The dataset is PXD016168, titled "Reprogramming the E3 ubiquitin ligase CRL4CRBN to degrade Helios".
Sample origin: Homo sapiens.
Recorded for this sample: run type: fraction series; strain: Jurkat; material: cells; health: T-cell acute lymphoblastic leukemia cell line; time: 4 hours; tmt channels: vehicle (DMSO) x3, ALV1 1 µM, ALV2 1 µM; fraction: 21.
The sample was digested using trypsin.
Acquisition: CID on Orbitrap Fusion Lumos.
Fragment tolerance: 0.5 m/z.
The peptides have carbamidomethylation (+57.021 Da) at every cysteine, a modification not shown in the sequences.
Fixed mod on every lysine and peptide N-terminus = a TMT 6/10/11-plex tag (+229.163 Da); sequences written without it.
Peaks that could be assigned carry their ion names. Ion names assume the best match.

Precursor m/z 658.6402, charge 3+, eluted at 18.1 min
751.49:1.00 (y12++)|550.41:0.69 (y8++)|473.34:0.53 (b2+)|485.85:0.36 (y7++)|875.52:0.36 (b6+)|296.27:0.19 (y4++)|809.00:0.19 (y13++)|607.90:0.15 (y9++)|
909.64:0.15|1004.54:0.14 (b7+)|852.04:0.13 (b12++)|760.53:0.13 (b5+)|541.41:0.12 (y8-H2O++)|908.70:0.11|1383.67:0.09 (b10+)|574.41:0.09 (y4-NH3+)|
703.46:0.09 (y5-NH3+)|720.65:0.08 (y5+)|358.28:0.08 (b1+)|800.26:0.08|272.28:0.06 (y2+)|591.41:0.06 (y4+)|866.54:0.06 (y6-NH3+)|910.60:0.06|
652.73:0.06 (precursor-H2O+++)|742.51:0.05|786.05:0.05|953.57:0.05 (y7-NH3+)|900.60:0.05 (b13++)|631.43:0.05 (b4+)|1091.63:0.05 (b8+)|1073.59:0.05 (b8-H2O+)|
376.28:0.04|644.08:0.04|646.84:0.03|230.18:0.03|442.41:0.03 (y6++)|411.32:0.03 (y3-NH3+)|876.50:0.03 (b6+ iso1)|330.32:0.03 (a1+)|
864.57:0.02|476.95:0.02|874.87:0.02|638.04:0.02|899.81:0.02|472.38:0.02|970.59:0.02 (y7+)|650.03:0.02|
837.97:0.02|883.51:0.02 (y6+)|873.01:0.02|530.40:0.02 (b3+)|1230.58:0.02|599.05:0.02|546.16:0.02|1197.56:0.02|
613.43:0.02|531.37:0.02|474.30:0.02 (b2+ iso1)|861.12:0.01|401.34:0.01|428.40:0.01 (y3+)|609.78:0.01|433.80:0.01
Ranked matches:
1. QN[Deamidated]GTEDESYEYRPR | 0.98
Mods: deamidation on N2 | Calculated monoisotopic mass: 1972.8966 Da | Matched intensity: 84% | Bond coverage: 13 of 13 | Order not fixed by the main ion series: none